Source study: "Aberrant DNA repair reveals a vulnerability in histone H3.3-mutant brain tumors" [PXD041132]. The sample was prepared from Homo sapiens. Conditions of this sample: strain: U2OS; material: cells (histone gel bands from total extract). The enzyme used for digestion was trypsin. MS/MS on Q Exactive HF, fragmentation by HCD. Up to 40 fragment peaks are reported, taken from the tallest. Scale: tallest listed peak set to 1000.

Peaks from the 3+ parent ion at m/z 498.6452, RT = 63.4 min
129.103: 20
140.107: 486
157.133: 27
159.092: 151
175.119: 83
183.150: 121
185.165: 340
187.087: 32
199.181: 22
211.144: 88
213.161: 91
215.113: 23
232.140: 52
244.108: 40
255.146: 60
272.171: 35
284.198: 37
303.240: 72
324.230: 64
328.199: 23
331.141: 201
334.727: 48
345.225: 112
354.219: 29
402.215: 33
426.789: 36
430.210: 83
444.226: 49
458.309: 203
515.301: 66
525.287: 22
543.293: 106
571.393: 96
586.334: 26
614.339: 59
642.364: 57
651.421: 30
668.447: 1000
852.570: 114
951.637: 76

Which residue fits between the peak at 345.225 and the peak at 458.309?
Gap 113.084: leucine or isoleucine (L/I), residue mass 113.084.

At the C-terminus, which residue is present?
It is arginine (R).

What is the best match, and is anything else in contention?
1. LVSGWVK[Propionyl]PIIIGR - probable

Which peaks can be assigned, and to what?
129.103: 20 ?
140.107: 486 ?
157.133: 27 ?
159.092: 151 imm(W)
175.119: 83 y1
183.150: 121 internal-PI-CO
185.165: 340 a2
187.087: 32 ?
199.181: 22 ?
211.144: 88 internal-PI
213.161: 91 b2
215.113: 23 y2-NH3
232.140: 52 y2
244.108: 40 internal-GW
255.146: 60 ?
272.171: 35 ?
284.198: 37 internal-VK[Propionyl]
303.240: 72 ?
324.230: 64 internal-PII
328.199: 23 y3-NH3
331.141: 201 internal-SGW
334.727: 48 y6^2
345.225: 112 y3
354.219: 29 ?
402.215: 33 ?
426.789: 36 y7^2
430.210: 83 internal-VSGW
444.226: 49 ?
458.309: 203 y4
515.301: 66 a5
525.287: 22 b5-H2O
543.293: 106 b5
571.393: 96 y5
586.334: 26 ?
614.339: 59 ?
642.364: 57 b6
651.421: 30 y6-NH3
668.447: 1000 y6
852.570: 114 y7
951.637: 76 y8

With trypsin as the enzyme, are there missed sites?
It has none.